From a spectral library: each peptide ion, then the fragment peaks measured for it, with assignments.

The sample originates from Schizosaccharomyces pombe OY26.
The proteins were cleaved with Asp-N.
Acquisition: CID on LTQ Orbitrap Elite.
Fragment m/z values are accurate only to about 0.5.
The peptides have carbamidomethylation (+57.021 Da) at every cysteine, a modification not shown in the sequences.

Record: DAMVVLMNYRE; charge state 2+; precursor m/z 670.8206
• 273.00 → 123
• 318.06 → 294 b3
• 417.14 → 399 b4
• 467.21 → 212 y3
• 516.20 → 445 b5
• 581.20 → 692 y4
• 582.18 → 135 y4 M+1
• 589.01 → 112
• 597.41 → 359 b10^2
• 627.03 → 137
• 629.23 → 508 b6
• 630.19 → 160 b6 M+1
• 635.11 → 165
• 678.41 → 122
• 697.49 → 156
• 700.36 → 179
• 710.78 → 137
• 712.25 → 1000 y5
• 713.42 → 335 y5 M+1
• 728.28 → 116
• 732.44 → 111
• 735.39 → 451
• 742.66 → 172
• 744.03 → 121
• 758.11 → 426
• 759.36 → 161
• 760.31 → 368 b7
• 762.07 → 148
• 766.60 → 125
• 777.41 → 145
• 782.88 → 341
• 784.77 → 187
• 807.93 → 158
• 814.91 → 200
• 825.33 → 924 y6
• 826.36 → 172 y6 M+1
• 924.38 → 798 y7
• 925.34 → 238 y7 M+1
• 1023.42 → 157 y8
• 1193.51 → 123 b10
P(correct): 0.99

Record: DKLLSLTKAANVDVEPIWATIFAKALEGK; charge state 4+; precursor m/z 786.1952
• 339.27 → 102 b3-H2O
• 664.14 → 135
• 668.03 → 215 y12^2
• 685.52 → 98 b13^2
• 701.03 → 119
• 709.63 → 120
• 710.57 → 109
• 716.43 → 162 y7
• 737.87 → 174
• 745.01 → 152
• 745.74 → 104
• 757.42 → 225
• 819.04 → 121
• 823.79 → 93
• 824.78 → 291
• 825.87 → 117
• 837.67 → 215 y15^2
• 855.63 → 110
• 860.19 → 217
• 863.48 → 364 y8
• 864.42 → 118 y8 M+1
• 880.58 → 100
• 887.32 → 290 y16^2
• 891.89 → 1000 y25^3
• 896.12 → 122
• 905.05 → 123
• 905.82 → 149
• 928.96 → 104
• 929.71 → 949
• 945.07 → 770
• 964.74 → 274
• 967.42 → 862
• 976.55 → 95 y9
• 983.90 → 104
• 994.10 → 151 y18^2
• 1051.39 → 113 y19^2
• 1057.87 → 482
• 1077.59 → 136 y10
• 1086.70 → 130 y20^2
• 1148.68 → 125 y11
P(correct): 0.99